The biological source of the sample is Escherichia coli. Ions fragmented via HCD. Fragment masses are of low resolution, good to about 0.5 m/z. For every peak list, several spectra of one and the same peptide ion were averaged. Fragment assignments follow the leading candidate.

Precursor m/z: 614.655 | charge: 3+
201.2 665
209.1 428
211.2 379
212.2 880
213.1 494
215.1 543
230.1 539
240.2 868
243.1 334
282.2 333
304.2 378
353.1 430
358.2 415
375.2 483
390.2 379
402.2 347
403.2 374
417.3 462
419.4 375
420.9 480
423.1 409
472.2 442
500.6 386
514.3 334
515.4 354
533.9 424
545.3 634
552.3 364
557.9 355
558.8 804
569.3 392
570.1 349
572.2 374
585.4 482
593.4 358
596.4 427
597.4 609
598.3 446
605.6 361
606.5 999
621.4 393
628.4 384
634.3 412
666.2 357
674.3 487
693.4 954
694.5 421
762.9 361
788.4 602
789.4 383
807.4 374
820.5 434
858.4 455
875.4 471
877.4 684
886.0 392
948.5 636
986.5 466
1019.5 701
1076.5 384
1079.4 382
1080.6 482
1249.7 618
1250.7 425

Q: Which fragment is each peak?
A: 230.1 b3; 304.2 y2; 417.3 y3; 545.3 y4; 593.4 b6; 674.3 y5; 788.4 y6; 789.4 y6+i; 820.5 b9; 875.4 y7; 886.0 y16^2; 1249.7 y11; 1250.7 y11+i

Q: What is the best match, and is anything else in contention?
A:
1. AASLLHGLGFSNEQLER (99%)

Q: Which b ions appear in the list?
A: b3, b6 and b9.